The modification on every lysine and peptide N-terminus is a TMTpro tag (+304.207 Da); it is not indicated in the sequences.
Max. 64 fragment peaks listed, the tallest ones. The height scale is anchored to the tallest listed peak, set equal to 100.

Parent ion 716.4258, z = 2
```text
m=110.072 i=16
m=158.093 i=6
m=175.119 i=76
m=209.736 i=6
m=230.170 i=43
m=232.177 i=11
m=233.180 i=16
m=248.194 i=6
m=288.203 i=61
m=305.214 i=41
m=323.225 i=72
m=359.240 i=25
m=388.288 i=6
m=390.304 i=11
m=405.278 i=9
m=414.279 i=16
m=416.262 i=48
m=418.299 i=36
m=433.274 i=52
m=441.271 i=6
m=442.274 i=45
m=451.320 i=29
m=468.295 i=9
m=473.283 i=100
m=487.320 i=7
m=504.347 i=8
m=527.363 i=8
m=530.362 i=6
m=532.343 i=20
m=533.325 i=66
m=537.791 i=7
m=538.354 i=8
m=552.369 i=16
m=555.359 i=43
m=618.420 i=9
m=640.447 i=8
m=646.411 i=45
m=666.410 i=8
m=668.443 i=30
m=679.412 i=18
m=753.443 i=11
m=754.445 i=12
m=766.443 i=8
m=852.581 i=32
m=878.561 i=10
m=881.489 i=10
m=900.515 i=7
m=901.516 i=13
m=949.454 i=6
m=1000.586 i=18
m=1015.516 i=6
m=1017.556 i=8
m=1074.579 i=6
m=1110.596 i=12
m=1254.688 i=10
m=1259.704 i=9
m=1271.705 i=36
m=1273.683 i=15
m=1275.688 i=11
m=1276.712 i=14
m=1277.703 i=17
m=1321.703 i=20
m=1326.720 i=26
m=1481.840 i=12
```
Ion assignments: 451.32: y1+ +K, 552.37: y2+ +T, 666.41: y3+ +N, 753.44: y4+ +S, 900.52: y5+ +F, 433.27: b1+ +Q, 532.34: b2+ +V, 679.41: b3+ +F, 766.44: b4+ +S, 405.28: a1+, 504.35: a2+, 305.21: cleaved tag
Best candidate: QVFSNTK (90%)
Modified residues: only the fixed ones
Monoisotopic mass: 1430.8379 Da
Error: -0.6 ppm
Neutral mass: 1430.837 Da
Residues the ladder does not order: none

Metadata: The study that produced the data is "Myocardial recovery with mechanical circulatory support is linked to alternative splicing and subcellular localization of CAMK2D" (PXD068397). Sample source (organism): Homo sapiens. The study seeks molecular signatures of myocardial recovery (reverse remodeling) after left ventricular assist device support in heart failure. Paired pre- and post-LVAD myocardial samples from responders and non-responders, plus non-failing control hearts, were profiled by RNA-seq and TMT proteomics and phosphoproteomics, with follow-up in rodent cardiomyocytes and engineered heart tissues. Enzyme used for proteolysis: trypsin. Instrument: Q Exactive HF-X. Charge deconvolution was applied to those fragments whose charge was readable.